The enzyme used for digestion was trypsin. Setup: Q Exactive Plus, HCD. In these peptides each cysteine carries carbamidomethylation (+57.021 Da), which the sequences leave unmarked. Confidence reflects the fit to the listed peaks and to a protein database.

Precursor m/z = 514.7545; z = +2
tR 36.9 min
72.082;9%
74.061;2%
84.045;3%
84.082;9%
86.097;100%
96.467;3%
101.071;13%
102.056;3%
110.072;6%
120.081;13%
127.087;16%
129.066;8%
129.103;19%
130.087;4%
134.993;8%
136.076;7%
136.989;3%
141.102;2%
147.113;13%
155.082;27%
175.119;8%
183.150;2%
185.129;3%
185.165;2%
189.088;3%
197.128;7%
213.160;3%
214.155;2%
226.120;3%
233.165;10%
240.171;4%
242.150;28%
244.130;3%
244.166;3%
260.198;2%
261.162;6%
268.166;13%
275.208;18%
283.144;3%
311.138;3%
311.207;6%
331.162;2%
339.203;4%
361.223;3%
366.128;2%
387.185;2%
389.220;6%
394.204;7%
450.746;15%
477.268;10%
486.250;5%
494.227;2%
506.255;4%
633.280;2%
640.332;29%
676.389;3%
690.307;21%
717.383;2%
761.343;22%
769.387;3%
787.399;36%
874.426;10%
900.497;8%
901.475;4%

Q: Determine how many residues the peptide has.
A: Length: 10 residues.

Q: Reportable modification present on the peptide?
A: No reportable modification.

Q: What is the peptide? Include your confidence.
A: GPLAGEDVDR
Certainty: secure, 99%

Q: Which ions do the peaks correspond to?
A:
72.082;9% immonium V
74.061;2% ?
84.045;3% immonium E-H2O
84.082;9% ?
86.097;100% immonium L/I
96.467;3% ?
101.071;13% ?
102.056;3% immonium E
110.072;6% ?
120.081;13% ?
127.087;16% a2
129.066;8% ?
129.103;19% ?
130.087;4% ?
134.993;8% ?
136.076;7% ?
136.989;3% ?
141.102;2% ?
147.113;13% ?
155.082;27% b2
175.119;8% y1
183.150;2% ?
185.129;3% int LA
185.165;2% ?
189.088;3% ?
197.128;7% ?
213.160;3% ?
214.155;2% ?
226.120;3% ?
233.165;10% ?
240.171;4% a3
242.150;28% ?
244.130;3% ?
244.166;3% ?
260.198;2% ?
261.162;6% ?
268.166;13% b3
275.208;18% ?
283.144;3% ?
311.138;3% ?
311.207;6% a4
331.162;2% ?
339.203;4% b4
361.223;3% ?
366.128;2% ?
387.185;2% ?
389.220;6% ?
394.204;7% ?
450.746;15% ?
477.268;10% ?
486.250;5% ?
494.227;2% ?
506.255;4% ?
633.280;2% y5
640.332;29% ?
676.389;3% ?
690.307;21% y6
717.383;2% ?
761.343;22% y7
769.387;3% ?
787.399;36% ?
874.426;10% y8
900.497;8% ?
901.475;4% ?
Probably mixed in: GALFYSDKK/2 at m/z 514.77, with 129.066 b2, 147.113 y1, 242.150 b3, 275.208 y2, 389.220 b4, 477.268 y4, 640.332 y5, 787.399 y6